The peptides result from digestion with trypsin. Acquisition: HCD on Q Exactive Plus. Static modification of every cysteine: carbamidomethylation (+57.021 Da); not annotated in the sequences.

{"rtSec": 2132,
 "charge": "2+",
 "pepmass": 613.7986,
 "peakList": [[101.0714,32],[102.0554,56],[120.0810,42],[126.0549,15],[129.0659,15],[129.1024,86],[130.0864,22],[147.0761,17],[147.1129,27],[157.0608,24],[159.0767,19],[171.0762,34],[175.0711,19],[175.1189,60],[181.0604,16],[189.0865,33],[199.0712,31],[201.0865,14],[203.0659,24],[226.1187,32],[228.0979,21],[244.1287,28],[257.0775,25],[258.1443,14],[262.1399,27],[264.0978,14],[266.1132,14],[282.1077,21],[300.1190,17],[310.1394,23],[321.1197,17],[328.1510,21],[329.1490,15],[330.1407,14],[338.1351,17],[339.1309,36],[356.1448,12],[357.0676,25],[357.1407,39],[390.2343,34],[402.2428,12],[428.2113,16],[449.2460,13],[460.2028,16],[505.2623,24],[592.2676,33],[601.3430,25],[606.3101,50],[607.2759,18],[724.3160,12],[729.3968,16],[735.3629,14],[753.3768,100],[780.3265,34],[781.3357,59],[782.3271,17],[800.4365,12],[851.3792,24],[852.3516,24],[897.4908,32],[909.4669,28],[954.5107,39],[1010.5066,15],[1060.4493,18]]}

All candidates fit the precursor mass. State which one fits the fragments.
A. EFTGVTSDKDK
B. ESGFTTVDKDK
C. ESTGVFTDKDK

The answer is C.

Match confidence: confident
Fragment matches:
753.3768	y6
129.1024	y1-H2O
102.0554	a1
606.3101	y5
120.0810	imm. F
357.1407	b4-H2O
390.2343	y3
189.0865	a2
199.0712	b2-H2O
244.1287	y2-H2O
909.4669	y8
262.1399	y2
147.1129	y1
505.2623	y4
130.0864	y1-NH3
300.1190	b3-H2O
460.2028	internal TDKD
1010.5066	y9
735.3629	y6-H2O
258.1443	internal TGV